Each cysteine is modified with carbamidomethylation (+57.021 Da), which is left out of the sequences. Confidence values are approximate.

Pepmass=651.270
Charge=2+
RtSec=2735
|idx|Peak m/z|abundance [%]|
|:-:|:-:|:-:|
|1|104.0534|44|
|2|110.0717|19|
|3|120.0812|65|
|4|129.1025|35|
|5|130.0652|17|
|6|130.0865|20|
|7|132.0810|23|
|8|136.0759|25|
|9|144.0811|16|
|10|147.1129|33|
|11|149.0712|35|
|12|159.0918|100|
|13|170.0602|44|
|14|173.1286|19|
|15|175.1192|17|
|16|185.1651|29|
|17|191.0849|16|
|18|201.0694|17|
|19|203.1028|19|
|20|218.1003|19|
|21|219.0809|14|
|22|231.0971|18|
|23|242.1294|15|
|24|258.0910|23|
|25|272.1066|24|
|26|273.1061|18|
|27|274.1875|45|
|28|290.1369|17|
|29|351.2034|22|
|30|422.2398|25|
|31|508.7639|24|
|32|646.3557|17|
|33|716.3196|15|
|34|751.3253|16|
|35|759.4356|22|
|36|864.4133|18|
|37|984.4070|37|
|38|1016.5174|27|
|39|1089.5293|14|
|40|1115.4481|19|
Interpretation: WMDDNSMAGFK (99%)
Modifications: none; Explained intensity: 39%; Cleavages seen: 5 of 10; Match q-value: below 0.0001
Marked peaks:
y1	147.1129
y3	351.2034
y4	422.2398
y9	984.4070
y10	1115.4481
y1-H2O	129.1025
y1-NH3	130.0865
imm. M	104.0534
imm. F	120.0812
imm. W	159.0918

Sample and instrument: Cleavage enzyme: trypsin. Peptide fragmentation: HCD.